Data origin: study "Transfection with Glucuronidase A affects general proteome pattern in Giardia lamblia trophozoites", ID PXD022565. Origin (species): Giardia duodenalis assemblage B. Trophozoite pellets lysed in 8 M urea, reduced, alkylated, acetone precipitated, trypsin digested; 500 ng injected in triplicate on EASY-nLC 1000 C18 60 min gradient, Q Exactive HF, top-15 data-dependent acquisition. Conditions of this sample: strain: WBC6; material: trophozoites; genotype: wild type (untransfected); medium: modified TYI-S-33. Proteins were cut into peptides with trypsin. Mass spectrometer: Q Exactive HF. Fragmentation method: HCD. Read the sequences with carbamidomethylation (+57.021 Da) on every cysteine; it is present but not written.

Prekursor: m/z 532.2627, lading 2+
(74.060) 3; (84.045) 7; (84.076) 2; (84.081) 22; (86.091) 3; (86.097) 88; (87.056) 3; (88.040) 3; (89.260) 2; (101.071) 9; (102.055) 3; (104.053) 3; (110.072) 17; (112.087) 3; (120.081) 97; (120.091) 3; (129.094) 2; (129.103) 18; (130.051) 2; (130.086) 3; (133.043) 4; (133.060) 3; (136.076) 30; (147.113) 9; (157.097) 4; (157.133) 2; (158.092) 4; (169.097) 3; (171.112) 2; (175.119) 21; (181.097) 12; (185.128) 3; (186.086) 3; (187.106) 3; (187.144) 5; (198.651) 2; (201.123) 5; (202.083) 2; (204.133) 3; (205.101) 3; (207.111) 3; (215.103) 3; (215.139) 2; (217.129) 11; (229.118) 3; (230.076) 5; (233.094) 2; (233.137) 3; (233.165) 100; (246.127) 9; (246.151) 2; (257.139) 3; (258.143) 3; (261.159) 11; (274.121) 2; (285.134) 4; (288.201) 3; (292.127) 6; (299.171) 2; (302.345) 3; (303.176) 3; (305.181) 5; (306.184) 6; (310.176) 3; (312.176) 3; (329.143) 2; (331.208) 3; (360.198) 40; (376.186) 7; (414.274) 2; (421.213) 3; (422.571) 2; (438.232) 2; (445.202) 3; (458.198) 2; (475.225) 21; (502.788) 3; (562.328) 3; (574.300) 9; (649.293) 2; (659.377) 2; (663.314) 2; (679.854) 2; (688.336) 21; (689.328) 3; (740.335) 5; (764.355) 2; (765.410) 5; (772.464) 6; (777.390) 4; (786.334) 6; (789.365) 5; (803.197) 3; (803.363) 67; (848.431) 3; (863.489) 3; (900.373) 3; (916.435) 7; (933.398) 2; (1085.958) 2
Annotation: 175.119 is y_1, 303.176 is y_2, 360.198 is y_3, 475.225 is y_4, 688.336 is y_6, 803.363 is y_7, 261.159 is b_2, 376.186 is b_3, 158.092 is y_1-NH3, 458.198 is y_4-NH3, 786.334 is y_7-NH3, 233.165 is a_2, 186.086 is internal GQ, 187.106 is internal VD-CO, 201.123 is internal ID-CO, 202.083 is internal DN-CO, 215.103 is internal VD, 229.118 is internal ID, 230.076 is internal DN, 329.143 is internal DNV, 84.045 is Imm-Q-NH3, 86.097 is Imm-L/I, 87.056 is Imm-N, 88.040 is Imm-D, 101.071 is Imm-Q, 112.087 is Imm-R-NH3, 120.081 is Imm-F
Top candidate: FIDNVDGQR
Certainty: 0.99
Modified residues: none
Molecular formula: C45H70N14O16
Mass error: +1.3 ppm
Share of listed intensity explained: 62%
Backbone bonds with an ion: 6 of 8
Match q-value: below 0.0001
Protein match: Uncharacterized protein (QR46_0336, A0A132NZW3)
Residues: 1171-1179
Taxon: Giardia duodenalis
Order not shown by the fragments: F1-I2, N4-V5